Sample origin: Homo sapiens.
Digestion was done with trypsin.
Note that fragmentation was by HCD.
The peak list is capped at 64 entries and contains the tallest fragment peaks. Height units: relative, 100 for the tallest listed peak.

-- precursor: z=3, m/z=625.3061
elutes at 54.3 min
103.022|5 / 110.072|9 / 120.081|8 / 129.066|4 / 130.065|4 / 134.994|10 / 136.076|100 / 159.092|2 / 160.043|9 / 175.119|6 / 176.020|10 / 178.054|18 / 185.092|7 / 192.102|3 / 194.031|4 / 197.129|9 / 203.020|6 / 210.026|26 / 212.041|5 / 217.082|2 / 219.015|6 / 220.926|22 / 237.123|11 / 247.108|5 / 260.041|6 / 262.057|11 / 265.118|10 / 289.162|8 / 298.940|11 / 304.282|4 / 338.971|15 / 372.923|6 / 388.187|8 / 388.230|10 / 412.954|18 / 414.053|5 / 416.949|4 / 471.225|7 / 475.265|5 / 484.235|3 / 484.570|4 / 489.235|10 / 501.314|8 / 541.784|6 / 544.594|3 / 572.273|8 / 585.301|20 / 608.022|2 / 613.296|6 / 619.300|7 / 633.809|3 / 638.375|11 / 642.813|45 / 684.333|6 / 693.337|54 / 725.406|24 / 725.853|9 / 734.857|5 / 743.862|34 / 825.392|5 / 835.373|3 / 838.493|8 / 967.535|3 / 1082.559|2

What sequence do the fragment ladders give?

The precursor at m/z 625.3061, charge 3+, has a neutral mass of 1872.896 Da.

In the y series, reading runs from the C-terminus and begins at water plus a proton (19.018):
y1 175.119: +156.101 = R
y2 289.162: +114.043 = N
y3 388.230: +99.068 = V
y4 501.314: +113.084 = L/I
y5 638.375: +137.061 = H
y6 725.406: +87.031 = S
y7 838.493: +113.087 = L/I
y8 967.535: +129.042 = E
y9 1082.559: +115.024 = D
MH+ exceeds the last y ion by 791.34, corresponding to unidentified residues

b series, read from the N-terminus, starting from a proton (1.007):
b(n) 388.187: +387.180 = unidentified residues
b(n) 489.235: +101.048 = T

Joining the ladders at b 489.235 and y 1082.559: 303.12 = possibly M(+15.99) + R (order not shown)

What the steps support is <gap 387.180>T<gap 303.12>DELSHLVNR; they leave the rest open. Read L as L or I.

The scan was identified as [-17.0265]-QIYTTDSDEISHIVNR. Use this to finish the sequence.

- [-17.0265]-QIY: calculated 387.179, observed 387.180
- TDS: calculated 303.107, observed 303.12
Total: 1872.885 Da calculated, 1872.896 Da from the precursor.

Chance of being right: 99%
Peak labels: 110.072 [imm(H)], 136.076 [imm(Y)], 175.119 [y1], 197.129 [a2], 217.082 [int(TD)], 237.123 [int(YT-CO)], 247.108 [int(YT-H2O)], 265.118 [int(YT)], 289.162 [y2], 388.187 [b3], 388.230 [y3], 471.225 [b4-H2O], 475.265 [y8-H2O++], 489.235 [b4], 501.314 [y4], 541.784 [y9++], 572.273 [b5-H2O], 585.301 [y10++], 619.300 [p-H2O+++], 633.809 [y11-H2O++], 638.375 [y5], 642.813 [y11++], 684.333 [y12-H2O++], 693.337 [y12++], 725.406 [y6], 734.857 [y13-H2O++], 743.862 [y13++], 825.392 [y14++], 838.493 [y7], 967.535 [y8], 1082.559 [y9]